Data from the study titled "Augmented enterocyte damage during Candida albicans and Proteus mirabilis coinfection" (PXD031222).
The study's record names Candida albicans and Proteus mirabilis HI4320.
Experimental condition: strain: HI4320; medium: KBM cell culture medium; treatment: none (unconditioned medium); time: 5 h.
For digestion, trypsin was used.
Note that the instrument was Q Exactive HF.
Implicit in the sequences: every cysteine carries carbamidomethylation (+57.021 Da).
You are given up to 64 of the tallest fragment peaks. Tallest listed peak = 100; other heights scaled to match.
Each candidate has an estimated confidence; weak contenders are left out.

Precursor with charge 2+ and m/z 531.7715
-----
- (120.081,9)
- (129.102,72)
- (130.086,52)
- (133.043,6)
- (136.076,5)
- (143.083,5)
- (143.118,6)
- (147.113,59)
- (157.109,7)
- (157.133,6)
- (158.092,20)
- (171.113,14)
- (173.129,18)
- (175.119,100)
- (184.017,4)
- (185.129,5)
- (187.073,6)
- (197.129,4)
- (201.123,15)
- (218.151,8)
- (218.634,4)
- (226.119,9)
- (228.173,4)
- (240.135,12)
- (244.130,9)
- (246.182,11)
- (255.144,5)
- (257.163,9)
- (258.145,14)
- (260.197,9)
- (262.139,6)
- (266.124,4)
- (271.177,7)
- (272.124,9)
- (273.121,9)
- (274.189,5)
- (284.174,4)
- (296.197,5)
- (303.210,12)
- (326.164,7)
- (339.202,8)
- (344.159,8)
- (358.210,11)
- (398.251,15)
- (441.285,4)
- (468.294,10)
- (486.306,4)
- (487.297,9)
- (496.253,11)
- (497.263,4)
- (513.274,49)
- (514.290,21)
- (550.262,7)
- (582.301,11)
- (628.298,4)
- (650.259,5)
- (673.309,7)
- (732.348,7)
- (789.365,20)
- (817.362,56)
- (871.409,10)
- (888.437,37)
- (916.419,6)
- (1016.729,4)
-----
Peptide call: RGALDCSGVK
Match probability: 99%
Other candidates: n/a
Mods: only the fixed ones
Calculated mass: 1061.5288 Da
Precursor mass error: -0.3 ppm
Share of listed intensity explained: 43%
Protein: Small ribosomal subunit protein uS12 (rpsL, B4EYV9)
Position in protein: 99-108
Neutral mass: 1061.528 Da
Cleavage: one end was not made by the enzyme
Peak assignments:
147.113 → y1
246.182 → y2
550.262 → y5
398.251 → b4
513.274 → b5
673.309 → b6
817.362 → b8
129.102 → y1-H2O
130.086 → y1-NH3
496.253 → b5-NH3
789.365 → a8
226.119 → internal-SGV-H2O
244.130 → internal-SGV
133.043 → immonium C(cam)